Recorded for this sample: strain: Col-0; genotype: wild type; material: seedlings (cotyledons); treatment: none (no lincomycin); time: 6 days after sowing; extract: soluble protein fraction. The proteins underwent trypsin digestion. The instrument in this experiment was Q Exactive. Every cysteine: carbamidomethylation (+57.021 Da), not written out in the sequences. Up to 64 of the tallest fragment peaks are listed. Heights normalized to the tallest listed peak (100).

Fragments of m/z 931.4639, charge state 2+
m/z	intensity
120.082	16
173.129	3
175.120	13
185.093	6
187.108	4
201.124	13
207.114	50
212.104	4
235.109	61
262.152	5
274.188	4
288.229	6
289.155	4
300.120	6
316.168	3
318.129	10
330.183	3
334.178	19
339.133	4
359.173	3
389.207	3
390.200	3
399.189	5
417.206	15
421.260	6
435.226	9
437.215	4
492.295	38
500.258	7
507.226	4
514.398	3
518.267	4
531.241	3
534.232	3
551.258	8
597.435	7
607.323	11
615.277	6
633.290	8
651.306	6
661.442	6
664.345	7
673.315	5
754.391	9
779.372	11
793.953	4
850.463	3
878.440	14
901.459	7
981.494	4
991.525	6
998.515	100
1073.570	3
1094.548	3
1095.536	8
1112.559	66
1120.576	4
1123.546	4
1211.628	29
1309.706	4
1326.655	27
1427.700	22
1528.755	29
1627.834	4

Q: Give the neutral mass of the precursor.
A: Multiplying (m/z − 1.00728) by 2 gives a neutral mass of 1860.913 Da.

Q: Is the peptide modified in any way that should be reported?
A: No, none to report.

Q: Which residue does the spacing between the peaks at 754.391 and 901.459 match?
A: The interval measures 147.068 and matches phenylalanine (F), residue mass 147.068.

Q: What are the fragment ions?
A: 175.120 -> y1 +R, 274.188 -> y2 +V, 421.260 -> y3 +F, 492.295 -> y4 +A, 607.323 -> y5 +D, 754.391 -> y6 +F, 901.459 -> y7 +F, 998.515 -> y8 +P, 1112.559 -> y9 +N, 1211.628 -> y10 +V, 1326.655 -> y11 +D, 1427.700 -> y12 +T, 1528.755 -> y13 +T, 1627.834 -> y14 +V, 235.109 -> b2 +SF, 334.178 -> b3 +V, 435.226 -> b4 +T, 651.306 -> b6 +TD, 981.494 -> y8-NH3, 1094.548 -> y9-H2O, 1095.536 -> y9-NH3, 316.168 -> b3-H2O, 518.267 -> b5-H2O, 633.290 -> b6-H2O, 207.114 -> a2, 173.129 -> internal VT-CO, 201.124 -> internal VT, 212.104 -> internal NP, 300.120 -> internal TTD-H2O, 318.129 -> internal TTD, 359.173 -> internal NPF, 507.226 -> internal PFFD, 120.082 -> Imm-F

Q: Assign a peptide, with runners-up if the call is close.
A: SFVTTDVNPFFDAFVR (prob. 99%)

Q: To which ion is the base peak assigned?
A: The annotation at m/z 998.515 is y8, which stands for the last 8 residues (PFFDAFVR), charge 1+.